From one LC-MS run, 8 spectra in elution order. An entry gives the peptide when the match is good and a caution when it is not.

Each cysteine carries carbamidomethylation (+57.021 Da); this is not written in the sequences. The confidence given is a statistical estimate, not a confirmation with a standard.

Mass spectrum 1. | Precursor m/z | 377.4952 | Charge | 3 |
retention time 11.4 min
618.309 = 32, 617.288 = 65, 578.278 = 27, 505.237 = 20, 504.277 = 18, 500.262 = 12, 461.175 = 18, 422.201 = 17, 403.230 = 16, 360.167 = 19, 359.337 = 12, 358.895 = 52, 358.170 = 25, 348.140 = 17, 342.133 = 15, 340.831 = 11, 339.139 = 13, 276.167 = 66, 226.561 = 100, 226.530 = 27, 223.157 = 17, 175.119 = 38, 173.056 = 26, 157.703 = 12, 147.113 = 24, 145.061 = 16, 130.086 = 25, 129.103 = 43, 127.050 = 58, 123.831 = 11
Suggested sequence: GDDGAHSTNEK
Assignment confidence: 0.99
Interpreted peaks:
- 129.103: y(1)-H2O
- 130.086: y(1)-NH3
- 145.061: a(2)
- 147.113: y(1)
- 173.056: b(2)
- 358.170: y(6)²⁺
- 422.201: y(8)²⁺
- 578.278: y(5)

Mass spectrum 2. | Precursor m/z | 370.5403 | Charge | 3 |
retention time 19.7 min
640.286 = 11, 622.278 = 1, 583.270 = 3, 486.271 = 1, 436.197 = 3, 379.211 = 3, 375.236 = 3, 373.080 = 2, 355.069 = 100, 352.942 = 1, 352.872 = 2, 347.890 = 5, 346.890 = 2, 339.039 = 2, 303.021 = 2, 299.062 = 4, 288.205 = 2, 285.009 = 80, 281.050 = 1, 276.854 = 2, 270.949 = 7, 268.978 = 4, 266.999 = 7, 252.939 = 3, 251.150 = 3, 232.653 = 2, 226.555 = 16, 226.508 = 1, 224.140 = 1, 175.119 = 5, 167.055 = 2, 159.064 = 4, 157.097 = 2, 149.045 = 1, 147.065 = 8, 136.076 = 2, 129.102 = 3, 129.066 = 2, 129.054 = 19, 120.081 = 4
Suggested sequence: LHQIDQSLR
Assignment confidence: 0.90
Interpreted peaks:
- 175.119: y(1)
- 251.150: b(2)
- 288.205: y(2)
- 375.236: y(3)
- 379.211: b(3)
- 486.271: y(4)-NH3

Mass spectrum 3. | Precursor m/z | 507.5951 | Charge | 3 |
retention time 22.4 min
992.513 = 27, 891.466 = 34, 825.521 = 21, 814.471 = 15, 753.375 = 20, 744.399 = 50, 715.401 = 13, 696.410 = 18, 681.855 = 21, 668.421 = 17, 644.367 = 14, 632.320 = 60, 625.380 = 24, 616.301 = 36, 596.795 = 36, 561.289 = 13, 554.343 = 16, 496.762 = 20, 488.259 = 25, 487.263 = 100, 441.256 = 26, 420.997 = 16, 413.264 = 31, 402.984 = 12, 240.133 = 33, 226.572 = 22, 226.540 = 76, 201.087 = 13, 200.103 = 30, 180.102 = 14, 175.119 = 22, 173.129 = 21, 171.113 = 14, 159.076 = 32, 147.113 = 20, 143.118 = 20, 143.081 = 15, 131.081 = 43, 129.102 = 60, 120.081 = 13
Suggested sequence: GTVAAETFKEPSQR
Assignment confidence: 0.99
Interpreted peaks:
- 120.081: imm(F)
- 131.081: a(2)
- 143.081: internal AA
- 143.118: internal VA-CO
- 159.076: b(2)
- 171.113: internal VA
- 175.119: y(1)
- 201.087: internal AE
- 240.133: b(3)-H2O
- 487.263: y(4)
- 496.762: y(8)²⁺
- 561.289: y(9)²⁺
- 596.795: y(10)²⁺
- 616.301: y(5)
- 632.320: y(11)²⁺
- 681.855: y(12)²⁺
- 744.399: y(6)
- 891.466: y(7)
- 992.513: y(8)
Probably co-isolated: RGQVIAAPGSIKPVK, 3+, precursor 507.65. Ions: y(1) 147.113, b(4) 441.256, b(5) 554.343, b(6) 625.380, b(7) 696.410, y(8) 825.521

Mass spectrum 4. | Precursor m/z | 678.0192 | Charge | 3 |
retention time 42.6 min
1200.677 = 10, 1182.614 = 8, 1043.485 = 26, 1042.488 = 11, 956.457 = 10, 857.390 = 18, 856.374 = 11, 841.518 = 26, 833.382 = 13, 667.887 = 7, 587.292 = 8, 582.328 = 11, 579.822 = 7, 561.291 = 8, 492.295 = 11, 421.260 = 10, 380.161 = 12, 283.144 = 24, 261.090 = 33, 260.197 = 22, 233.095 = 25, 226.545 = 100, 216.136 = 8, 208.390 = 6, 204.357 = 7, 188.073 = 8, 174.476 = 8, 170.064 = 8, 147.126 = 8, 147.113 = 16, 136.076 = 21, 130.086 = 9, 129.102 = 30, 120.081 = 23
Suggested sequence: MEVSKEEPFNPIKQDIK
Assignment confidence: 0.90
Interpreted peaks:
- 120.081: imm(F)
- 129.102: y(1)-H2O
- 130.086: y(1)-NH3
- 147.113: y(1)
- 233.095: a(2)
- 260.197: y(2)
- 261.090: b(2)
- 421.260: y(7)²⁺
- 582.328: internal PIKQD
- 833.382: b(7)
- 841.518: y(7)

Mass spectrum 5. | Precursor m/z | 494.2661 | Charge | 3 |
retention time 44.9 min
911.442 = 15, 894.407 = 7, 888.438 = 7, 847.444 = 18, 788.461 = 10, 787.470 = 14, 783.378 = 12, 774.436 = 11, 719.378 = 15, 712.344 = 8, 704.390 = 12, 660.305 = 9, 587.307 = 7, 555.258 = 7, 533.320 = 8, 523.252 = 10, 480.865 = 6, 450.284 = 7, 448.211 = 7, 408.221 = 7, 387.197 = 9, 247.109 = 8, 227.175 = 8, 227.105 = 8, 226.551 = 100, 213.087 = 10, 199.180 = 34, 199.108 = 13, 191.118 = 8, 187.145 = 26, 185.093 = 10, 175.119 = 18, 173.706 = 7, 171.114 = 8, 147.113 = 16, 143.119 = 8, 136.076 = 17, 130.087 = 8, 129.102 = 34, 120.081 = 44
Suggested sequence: LLETIQADM[Oxidation]FKR
Assignment confidence: 0.99
Interpreted peaks:
- 120.081: imm(F)
- 175.119: y(1)
- 199.180: a(2)
- 227.175: b(2)
- 450.284: y(3)
- 533.320: y(4)-CH4SO
- 712.344: y(5)
- 719.378: y(6)-CH4SO
- 783.378: y(6)
- 847.444: y(7)-CH4SO
- 894.407: y(7)-NH3
- 911.442: y(7)

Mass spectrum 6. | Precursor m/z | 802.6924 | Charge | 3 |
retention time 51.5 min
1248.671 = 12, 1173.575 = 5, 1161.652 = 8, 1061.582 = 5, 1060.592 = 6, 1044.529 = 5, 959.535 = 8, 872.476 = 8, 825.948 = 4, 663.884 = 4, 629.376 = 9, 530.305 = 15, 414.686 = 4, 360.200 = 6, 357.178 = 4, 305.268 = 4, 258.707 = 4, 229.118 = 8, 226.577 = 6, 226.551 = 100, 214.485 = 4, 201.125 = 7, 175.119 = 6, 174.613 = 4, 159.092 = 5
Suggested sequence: MDVREEDQETEGDGWVAVGQR
Assignment confidence: 0.90
Interpreted peaks:
- 159.092: imm(W)
- 175.119: y(1)
- 360.200: y(3)
- 530.305: y(5)
- 629.376: y(6)
- 872.476: y(8)
- 1044.529: y(10)
- 1173.575: y(11)

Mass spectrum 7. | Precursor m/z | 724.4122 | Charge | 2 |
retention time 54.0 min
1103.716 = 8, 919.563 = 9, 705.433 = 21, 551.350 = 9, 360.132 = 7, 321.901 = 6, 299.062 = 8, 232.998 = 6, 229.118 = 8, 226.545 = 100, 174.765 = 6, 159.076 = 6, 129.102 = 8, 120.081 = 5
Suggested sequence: AAVESALTPGPPLPK
Assignment confidence: 0.60
Interpreted peaks:
- 129.102: y(1)-H2O
- 551.350: y(5)
- 705.433: y(7)
- 919.563: y(9)

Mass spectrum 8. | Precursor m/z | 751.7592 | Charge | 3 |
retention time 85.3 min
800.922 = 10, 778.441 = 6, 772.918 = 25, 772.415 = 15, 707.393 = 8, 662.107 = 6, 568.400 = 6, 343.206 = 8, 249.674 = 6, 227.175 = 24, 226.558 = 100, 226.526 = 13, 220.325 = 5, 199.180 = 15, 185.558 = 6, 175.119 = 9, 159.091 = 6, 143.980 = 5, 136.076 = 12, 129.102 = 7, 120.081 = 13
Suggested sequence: ILIIEAGPPTLEDLAHVQPAR
Assignment confidence: 0.90
Interpreted peaks:
- 175.119: y(1)
- 199.180: a(2)
- 227.175: b(2)
- 343.206: y(3)
- 707.393: y(6)
- 772.415: y(14)²⁺
- 772.918: y(14)²⁺ 13C
- 778.441: y(7)
- 800.922: y(15)²⁺

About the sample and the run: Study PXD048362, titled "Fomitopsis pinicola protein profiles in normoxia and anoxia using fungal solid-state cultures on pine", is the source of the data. Biological source: Fomitopsis pinicola. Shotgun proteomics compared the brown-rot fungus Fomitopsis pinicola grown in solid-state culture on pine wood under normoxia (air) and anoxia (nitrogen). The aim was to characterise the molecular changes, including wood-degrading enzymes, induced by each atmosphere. The protein sample was treated with trypsin for digestion. The spectra were recorded on Orbitrap Exploris 480.